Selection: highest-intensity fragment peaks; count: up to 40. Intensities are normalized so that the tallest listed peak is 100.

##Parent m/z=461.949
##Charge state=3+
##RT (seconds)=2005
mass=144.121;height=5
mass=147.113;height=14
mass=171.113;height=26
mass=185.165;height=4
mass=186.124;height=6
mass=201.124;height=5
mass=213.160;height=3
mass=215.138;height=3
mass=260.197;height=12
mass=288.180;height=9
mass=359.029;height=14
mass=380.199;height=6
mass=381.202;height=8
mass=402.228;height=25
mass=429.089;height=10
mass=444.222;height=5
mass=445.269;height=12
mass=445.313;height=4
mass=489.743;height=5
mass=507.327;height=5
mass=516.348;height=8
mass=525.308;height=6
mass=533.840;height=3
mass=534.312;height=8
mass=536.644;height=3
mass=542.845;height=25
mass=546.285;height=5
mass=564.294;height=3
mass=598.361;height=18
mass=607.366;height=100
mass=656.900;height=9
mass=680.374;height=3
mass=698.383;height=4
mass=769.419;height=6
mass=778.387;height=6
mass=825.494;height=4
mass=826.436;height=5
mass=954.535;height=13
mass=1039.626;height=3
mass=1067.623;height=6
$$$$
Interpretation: AVEAERLVAGKLK
Match confidence: 99%
Mods: none
Molecular formula: C61H110N18O18
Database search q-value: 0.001
Species: Homo sapiens
Order not fixed by the main ion series: E5-L7, G10-K11
Matched peaks:
147.113,y(1)
171.113,b(2)
185.165,internal LV-CO
186.124,internal GK
213.160,internal LV
260.197,y(2)
445.313,y(4)
507.327,y(9)++
516.348,y(5)
533.840,y(10)-H2O++
542.845,y(10)++
598.361,y(11)-H2O++
607.366,y(11)++
656.900,y(12)++
769.419,b(7)

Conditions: Species sampled: Homo sapiens. Recorded for this sample: strain: LP-1; material: cell line MHC class I immunopeptides; extract: 35% acetonitrile C18 elution. Measurement was carried out with no protease digestion. MS2 spectra: HCD, acquired on Q Exactive.